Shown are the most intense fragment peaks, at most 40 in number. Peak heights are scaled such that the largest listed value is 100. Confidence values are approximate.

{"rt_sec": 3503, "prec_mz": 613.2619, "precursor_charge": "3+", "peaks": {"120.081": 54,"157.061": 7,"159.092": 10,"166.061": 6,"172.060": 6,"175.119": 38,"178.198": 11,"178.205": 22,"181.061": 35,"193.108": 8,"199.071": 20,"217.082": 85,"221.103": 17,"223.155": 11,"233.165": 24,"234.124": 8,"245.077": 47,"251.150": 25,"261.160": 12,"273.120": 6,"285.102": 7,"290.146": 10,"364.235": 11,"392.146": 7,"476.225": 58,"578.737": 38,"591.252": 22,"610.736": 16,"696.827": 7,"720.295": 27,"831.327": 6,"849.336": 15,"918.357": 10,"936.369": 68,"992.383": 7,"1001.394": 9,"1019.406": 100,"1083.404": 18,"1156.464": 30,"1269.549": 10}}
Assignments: imm F = 120.081; imm W = 159.092; y1 = 175.119; a2 = 217.082; LH-CO internal = 223.155; FL-CO internal = 233.165; b2 = 245.077; LH internal = 251.150; FL internal = 261.160; y2-NH3 = 273.120; HM(+15.99) internal = 285.102; y2 = 290.146; LLH internal = 364.235; b3 = 392.146; y3 = 476.225; y9-CH4SO^2+ = 578.737; y4 = 591.252; y9^2+ = 610.736; y5 = 720.295; y6-H2O = 831.327; y6 = 849.336; y7-H2O = 918.357; y7 = 936.369; y8-CH4SO = 1019.406; y8 = 1083.404; y9-CH4SO = 1156.464; y10-CH4SO = 1269.549
Ranking:
  DEFLLHM(+15.99)SEEDWDR	almost certain
Molecular formula: C79H112N20O29S | Monoisotopic mass: 1836.7625 Da | Error: +0.8 ppm | Bond coverage: 11 of 13 | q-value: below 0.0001 | Protein's organism: Mus musculus | Neutral mass: 1836.764 Da | Order not fixed by the main ion series: D1-E2

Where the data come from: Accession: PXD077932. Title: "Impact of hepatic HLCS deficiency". Source species: Mus musculus. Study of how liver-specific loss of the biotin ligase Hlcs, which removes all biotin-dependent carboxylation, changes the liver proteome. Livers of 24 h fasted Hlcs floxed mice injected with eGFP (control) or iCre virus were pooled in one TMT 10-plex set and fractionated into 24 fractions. The digest was prepared with trypsin. MS/MS on Orbitrap Fusion Lumos, fragmentation by HCD.